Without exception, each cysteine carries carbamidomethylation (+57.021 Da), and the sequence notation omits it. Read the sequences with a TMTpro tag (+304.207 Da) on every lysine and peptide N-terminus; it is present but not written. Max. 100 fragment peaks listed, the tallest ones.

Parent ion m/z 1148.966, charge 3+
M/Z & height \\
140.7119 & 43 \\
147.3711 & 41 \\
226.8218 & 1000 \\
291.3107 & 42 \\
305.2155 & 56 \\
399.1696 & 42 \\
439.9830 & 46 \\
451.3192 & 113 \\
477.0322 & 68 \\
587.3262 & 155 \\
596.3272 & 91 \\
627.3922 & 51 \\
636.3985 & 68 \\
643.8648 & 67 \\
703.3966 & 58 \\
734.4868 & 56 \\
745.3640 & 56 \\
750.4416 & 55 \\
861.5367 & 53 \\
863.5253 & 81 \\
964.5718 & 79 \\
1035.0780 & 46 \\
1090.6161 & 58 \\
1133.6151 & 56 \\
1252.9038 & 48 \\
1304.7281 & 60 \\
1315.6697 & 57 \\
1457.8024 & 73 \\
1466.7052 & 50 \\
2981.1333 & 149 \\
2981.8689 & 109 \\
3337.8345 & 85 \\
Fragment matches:
  451.32 y1 +K
  636.40 y3 +GQ
  750.44 y4 +N
  863.53 y5 +L
  964.57 y6 +T
  861.54 b5
  1304.73 b9
  305.22 intact tag
Plausible peptides:
1. LTTLQDNTITTSLQYANGQITLNGQK (high)
Explained intensity: 18%

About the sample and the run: Enzymatic digestion was performed using trypsin. The experiment used Orbitrap Fusion Lumos as its mass spectrometer.